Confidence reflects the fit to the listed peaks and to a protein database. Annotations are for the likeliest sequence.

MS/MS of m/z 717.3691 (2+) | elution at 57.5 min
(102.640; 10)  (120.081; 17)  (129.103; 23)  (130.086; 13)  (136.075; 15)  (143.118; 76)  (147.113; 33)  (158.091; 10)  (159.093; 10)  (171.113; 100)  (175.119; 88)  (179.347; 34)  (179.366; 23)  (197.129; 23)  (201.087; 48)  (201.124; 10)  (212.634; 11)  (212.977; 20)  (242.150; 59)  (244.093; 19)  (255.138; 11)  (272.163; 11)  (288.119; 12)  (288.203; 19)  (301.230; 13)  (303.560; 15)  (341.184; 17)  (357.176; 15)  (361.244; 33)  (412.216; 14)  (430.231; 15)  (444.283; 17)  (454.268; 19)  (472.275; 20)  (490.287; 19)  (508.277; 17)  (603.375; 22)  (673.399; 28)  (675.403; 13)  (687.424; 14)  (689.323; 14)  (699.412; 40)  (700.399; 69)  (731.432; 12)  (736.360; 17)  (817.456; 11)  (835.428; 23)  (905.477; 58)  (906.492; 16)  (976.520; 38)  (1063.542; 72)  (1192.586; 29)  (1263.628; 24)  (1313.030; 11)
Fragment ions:
y1 147.113
y3 361.244
y4 490.287
y5 603.375
y6 731.432
y7 905.477
y8 976.520
y9 1063.542
y10 1192.586
y11 1263.628
b2 171.113
b3 242.150
y1-H2O 129.103
y1-NH3 130.086
y4-H2O 472.275
a2 143.118
internal-AE 201.087
internal-AES 288.119
First choice: GLAESAC(+71.04)QLETLK
Estimated confidence: very strong, 99%
Modifications: propionamide on C7 | Formula: C60H104N16O22S | Calculated monoisotopic mass: 1432.7232 Da | Bond coverage: 10 of 12 | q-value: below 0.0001 | Protein match: Ribonuclease inhibitor (RNH1, A0AAA9SSX1) | Residues: 262-274 | Precursor neutral mass: 1432.724 Da | Order taken from the database: G1-L2, T11-L12

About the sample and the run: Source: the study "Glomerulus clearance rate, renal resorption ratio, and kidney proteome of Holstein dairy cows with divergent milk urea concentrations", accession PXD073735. The sample was obtained from Bos taurus. Conditions of this sample: strain: German Holstein; material: kidney cortex and medulla; medium: total mixed ration, 15% crude protein. The digesting enzyme was trypsin. Instrument of acquisition: Q Exactive HF.